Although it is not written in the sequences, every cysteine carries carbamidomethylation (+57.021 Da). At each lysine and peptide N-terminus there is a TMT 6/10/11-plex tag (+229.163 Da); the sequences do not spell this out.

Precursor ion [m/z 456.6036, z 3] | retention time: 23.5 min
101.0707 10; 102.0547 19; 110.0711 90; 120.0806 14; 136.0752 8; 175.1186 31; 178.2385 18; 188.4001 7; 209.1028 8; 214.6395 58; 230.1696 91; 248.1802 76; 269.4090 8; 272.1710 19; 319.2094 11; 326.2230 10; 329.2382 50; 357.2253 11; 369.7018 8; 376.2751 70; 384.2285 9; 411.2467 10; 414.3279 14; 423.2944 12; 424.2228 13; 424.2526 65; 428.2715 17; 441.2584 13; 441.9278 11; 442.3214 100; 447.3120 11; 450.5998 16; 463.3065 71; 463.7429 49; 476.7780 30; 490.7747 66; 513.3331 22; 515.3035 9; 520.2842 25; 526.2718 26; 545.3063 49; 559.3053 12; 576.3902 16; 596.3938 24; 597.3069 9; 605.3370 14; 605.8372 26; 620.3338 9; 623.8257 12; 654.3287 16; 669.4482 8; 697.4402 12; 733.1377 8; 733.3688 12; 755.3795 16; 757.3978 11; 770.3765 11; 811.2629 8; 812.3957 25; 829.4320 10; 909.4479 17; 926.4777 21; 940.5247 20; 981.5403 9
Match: VLPGTQDRPR [high]
Elemental formula: C56[13C]4H103N18[15N]O17
Calculated monoisotopic mass: 1366.7884 Da
Precursor error: +0.4 ppm
Source protein: Endoglin (ENG, A0ABI8ALR9)
Organism: Felis catus
Order not fixed by the main ion series: Q6-D7
Assignments: 101.0707: imm. Q, 175.1186: y1, 214.6395: y3^2, 230.1696: whole tag, 272.1710: y2, 329.2382: b1, 411.2467: y3-NH3, 414.3279: a2, 428.2715: y3, 442.3214: b2, 450.5998: precursor-H2O^3, 463.7429: y8^2, 520.2842: y9^2, 526.2718: y4-NH3, 596.3938: b4, 654.3287: y5-NH3, 669.4482: a5, 697.4402: b5, 755.3795: y6-NH3, 812.3957: y7-NH3, 829.4320: y7, 909.4479: y8-NH3, 926.4777: y8, 940.5247: b7

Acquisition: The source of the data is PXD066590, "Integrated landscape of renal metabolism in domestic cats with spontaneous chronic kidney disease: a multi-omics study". The sample was taken from Felis catus. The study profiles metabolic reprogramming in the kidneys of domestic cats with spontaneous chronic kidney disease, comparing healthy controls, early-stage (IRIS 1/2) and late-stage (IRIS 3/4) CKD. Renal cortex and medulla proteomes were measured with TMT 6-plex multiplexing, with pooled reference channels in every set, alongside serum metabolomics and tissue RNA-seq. Conditions of this sample: material: kidney medulla. enzyme=trypsin. Data acquired on Orbitrap Fusion Lumos.